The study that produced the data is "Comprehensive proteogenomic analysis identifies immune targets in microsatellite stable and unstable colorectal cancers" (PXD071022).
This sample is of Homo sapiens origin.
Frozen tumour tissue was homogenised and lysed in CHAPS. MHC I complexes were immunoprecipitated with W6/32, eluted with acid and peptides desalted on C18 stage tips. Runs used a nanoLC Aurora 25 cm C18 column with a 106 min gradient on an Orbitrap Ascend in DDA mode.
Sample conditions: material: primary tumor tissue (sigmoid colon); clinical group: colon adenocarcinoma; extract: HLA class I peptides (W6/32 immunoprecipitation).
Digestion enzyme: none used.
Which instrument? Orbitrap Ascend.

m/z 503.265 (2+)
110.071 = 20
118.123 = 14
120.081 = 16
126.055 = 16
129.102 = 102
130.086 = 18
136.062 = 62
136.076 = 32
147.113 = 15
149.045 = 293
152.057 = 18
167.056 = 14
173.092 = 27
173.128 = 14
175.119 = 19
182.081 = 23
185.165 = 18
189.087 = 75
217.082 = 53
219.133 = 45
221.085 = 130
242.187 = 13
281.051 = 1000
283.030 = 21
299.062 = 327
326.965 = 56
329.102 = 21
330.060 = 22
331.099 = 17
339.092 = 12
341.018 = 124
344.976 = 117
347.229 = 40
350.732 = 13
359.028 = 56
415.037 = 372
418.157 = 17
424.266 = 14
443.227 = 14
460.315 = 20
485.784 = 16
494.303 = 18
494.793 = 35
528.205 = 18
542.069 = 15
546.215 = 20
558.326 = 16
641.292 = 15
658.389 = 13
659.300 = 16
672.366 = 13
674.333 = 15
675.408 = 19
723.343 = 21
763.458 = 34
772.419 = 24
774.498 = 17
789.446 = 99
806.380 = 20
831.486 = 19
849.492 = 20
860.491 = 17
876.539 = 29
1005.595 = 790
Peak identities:
y2	219.133
y3	347.229
y4	460.315
y6	675.408
y7	789.446
b2	217.082
b4	418.157
b5	546.215
b6	659.300
y7-17	772.419
b5-18	528.205
b6-18	641.292
a2	189.087
Top hit: SENSQIKTV (fairly high)
Modified residues: none | Molecular formula: C41H72N12O17 | Calculated mass: 1004.5138 Da | Matched intensity: 10% | Backbone bonds with an ion: 6 of 8 | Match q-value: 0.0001 | Protein's organism: Homo sapiens | Residues whose order the peaks leave open: S1-E2, T8-V9